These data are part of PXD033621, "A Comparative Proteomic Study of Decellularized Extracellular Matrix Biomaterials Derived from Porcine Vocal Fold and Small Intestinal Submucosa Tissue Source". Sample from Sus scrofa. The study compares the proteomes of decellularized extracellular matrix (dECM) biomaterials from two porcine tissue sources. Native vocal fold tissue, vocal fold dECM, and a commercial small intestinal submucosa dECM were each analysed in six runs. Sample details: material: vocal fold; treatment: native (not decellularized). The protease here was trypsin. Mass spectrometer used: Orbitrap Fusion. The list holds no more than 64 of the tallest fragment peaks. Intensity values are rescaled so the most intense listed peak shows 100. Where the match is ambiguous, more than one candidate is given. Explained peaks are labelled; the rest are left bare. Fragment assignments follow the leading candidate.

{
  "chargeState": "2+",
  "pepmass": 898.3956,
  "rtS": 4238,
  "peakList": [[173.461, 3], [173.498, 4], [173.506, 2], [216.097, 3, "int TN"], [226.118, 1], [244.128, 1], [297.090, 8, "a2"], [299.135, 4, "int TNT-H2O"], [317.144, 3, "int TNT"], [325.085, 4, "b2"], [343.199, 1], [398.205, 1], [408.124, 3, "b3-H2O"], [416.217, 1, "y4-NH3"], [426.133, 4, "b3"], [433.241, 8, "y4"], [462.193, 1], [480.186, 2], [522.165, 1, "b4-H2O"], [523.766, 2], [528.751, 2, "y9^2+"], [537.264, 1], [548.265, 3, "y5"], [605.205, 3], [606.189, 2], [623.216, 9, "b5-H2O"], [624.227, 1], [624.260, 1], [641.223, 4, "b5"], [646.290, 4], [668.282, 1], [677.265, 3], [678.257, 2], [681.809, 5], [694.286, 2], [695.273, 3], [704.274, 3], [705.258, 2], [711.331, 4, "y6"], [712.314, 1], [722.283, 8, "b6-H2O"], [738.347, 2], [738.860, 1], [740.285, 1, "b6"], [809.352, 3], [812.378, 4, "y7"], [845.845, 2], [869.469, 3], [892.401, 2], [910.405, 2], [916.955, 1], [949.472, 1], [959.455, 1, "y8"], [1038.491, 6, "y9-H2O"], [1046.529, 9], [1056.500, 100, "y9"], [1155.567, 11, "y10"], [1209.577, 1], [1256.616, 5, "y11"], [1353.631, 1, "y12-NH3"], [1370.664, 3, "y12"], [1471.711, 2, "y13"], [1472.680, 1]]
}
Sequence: C(cm)YTNTVPFTYDGQTK 99%
Calculated mass: 1794.7771 Da | Precursor mass error: -0.2 ppm | Matched intensity: 71% | Bonds covered: 10 of 14 | Observed mass: 1794.777 Da | Order taken from the database: C1-Y2, G12-K15